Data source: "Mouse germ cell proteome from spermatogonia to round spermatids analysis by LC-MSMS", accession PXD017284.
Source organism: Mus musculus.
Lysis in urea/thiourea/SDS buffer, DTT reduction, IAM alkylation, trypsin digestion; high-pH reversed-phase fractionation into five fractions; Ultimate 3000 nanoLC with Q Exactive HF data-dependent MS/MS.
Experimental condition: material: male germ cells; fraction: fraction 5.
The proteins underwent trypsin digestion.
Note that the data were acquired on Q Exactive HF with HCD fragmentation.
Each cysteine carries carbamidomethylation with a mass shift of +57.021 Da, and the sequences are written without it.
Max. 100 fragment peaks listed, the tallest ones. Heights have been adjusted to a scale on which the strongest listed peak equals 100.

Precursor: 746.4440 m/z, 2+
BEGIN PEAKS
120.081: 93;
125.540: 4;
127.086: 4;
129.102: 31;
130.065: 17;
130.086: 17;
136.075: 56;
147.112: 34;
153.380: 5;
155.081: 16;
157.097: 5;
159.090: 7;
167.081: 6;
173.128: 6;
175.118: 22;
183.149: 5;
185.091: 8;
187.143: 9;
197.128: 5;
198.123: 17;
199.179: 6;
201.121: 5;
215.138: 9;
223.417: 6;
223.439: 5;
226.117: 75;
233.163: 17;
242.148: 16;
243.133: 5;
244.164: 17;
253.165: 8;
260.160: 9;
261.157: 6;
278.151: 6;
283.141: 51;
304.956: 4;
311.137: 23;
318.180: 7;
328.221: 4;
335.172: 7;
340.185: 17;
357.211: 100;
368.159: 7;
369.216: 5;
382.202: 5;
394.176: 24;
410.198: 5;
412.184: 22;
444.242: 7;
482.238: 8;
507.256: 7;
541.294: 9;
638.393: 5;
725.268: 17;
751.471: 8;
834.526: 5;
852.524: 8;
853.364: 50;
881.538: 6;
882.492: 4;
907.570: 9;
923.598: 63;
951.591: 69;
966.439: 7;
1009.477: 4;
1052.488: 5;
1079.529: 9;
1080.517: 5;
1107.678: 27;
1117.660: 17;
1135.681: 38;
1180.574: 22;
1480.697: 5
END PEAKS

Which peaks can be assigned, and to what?
y2	260.16
y3	357.21
y4	444.24
y5	541.29
b6	638.39
b7	751.47
b8	852.52
b9	951.59
b11	1135.68
y2-H2O	242.15
y2-NH3	243.13
y3-NH3	340.19
b2-NH3	253.17
b11-H2O	1117.66
a9	923.60
a11	1107.68
internal-LLT	328.22
internal-PSPQ	410.20

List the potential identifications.
IRPTGLLTVPSPQI
Confidence in the match: high, 99%

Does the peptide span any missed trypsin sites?
No missed cleavages.

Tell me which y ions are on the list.
y2, y3, y4 and y5.